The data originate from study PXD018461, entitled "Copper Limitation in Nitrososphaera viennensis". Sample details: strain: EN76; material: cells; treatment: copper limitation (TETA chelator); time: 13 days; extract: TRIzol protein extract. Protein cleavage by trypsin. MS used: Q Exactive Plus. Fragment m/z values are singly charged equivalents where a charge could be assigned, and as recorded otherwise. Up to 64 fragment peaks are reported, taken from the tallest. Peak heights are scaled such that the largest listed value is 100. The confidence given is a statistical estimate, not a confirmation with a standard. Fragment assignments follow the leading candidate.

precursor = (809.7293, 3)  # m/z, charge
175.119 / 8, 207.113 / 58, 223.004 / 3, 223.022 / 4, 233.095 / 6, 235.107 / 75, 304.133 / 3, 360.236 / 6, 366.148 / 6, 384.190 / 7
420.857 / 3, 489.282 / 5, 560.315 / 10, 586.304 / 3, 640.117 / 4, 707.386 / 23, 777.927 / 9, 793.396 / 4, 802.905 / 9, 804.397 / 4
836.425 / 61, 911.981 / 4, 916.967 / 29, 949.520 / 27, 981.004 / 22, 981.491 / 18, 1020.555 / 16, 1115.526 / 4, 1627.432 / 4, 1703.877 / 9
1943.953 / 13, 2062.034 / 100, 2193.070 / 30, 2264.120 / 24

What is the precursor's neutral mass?
2426.166 Da; that is (m/z − 1.00728) times 3.

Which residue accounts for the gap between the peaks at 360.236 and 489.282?
A residue mass of 129.043, that of glutamate (E), matches the observed gap of 129.046.

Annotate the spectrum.
| m/z | ion |
|---|---|
| 175.119 | y1 +R |
| 360.236 | y3 +KG |
| 489.282 | y4 +E |
| 560.315 | y5 +A |
| 707.386 | y6 +F |
| 836.425 | y7 +E |
| 949.520 | y8 +I |
| 1020.555 | y9 +A |
| 802.905 | y14++ |
| 1703.877 | y15 +V |
| 916.967 | y16++ +E |
| 981.004 | y17++ +Q |
| 2062.034 | y18 +T |
| 2193.070 | y19 +M |
| 2264.120 | y20 +A |
| 235.107 | b2 +YA |
| 366.148 | b3 +M |
| 1943.953 | y17-NH3 |
| 207.113 | a2 |
| 233.095 | MT internal |
| 304.133 | AMT internal |

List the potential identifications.
YAMTQEVDRANQAIEFAEKGR
ID confidence: very strong
Other possibilities: none

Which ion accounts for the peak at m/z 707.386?
m/z 707.386: y6, the last 6 residues (FAEKGR), charge 1+.

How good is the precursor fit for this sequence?
The theoretical value, m/z 809.7289, yields a relative error of +0.5 ppm.

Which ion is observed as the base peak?
The peak at m/z 2062.034 is y18: the last 18 residues (TQEVDRANQAIEFAEKGR), charge 1+.